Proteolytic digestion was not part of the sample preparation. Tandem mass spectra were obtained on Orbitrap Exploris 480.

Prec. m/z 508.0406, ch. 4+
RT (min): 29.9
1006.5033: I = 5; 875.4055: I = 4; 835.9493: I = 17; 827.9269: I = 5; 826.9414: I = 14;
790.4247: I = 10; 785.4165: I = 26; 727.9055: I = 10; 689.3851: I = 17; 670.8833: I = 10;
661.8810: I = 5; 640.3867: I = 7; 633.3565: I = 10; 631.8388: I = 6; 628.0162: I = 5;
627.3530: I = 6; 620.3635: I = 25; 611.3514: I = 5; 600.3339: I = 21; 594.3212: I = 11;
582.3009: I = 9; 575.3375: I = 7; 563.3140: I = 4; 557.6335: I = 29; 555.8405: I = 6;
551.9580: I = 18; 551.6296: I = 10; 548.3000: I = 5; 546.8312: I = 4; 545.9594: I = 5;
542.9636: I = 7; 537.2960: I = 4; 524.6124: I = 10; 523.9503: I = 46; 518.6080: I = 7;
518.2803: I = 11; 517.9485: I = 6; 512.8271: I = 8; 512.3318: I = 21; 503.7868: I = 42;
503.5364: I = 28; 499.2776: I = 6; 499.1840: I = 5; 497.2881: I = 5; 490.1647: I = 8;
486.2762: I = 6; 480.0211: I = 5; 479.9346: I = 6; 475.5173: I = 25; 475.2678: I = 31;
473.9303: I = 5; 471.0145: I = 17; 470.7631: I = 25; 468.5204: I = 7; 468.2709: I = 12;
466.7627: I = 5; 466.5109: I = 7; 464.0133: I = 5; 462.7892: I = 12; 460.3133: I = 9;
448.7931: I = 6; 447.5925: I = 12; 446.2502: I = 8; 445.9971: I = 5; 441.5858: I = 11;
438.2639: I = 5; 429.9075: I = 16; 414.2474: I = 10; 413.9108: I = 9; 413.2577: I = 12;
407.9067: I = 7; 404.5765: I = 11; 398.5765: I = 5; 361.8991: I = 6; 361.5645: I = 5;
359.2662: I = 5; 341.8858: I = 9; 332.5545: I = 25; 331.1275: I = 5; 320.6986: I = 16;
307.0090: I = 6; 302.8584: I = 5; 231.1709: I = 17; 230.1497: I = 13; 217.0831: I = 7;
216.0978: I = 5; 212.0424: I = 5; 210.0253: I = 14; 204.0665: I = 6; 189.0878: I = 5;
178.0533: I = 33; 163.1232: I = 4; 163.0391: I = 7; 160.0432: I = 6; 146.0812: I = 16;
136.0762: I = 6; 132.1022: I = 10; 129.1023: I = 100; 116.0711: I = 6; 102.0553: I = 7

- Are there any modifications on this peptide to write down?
  No, nothing to report.

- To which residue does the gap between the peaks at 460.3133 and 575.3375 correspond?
  gap=115.0242; residue=aspartate (D); residue mass=115.0269

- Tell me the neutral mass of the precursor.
  Neutral mass = 4 × (m/z − 1.00728) = 2028.133 Da.

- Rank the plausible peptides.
  RRIVDGKVVSETNDTKVL
Certainty: 99%

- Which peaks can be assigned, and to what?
  y1 (132.10); y2 (231.17); y3 (359.27); y4 (460.31); y5 (575.34); y6 (689.39); y7 (790.42); y9 (1006.50); b5 (640.39); b5 2+ (320.70); b7 2+ (413.26); b8 2+ (462.79); b9 2+ (512.33); b9 3+ (341.89); b10 2+ (555.84); b11 2+ (620.36); b11 3+ (413.91); b12 2+ (670.88); b12 3+ (447.59); b13 2+ (727.91); b14 2+ (785.42); b14 3+ (523.95); b15 2+ (835.95); b15 3+ (557.63); b16 3+ (600.33); b17 3+ (633.36); y11-NH3 2+ (594.32); b10-H2O 2+ (546.83); b11-H2O 2+ (611.35); b12-H2O 2+ (661.88); b15-H2O 2+ (826.94); p-H2O 4+ (503.54); p-NH3 4+ (503.79); SE-CO internal (189.09); TN internal (216.10); SE internal (217.08); TK internal (230.15); TND internal (331.13); imm(E) (102.06); b11 3+ M+1 (414.25)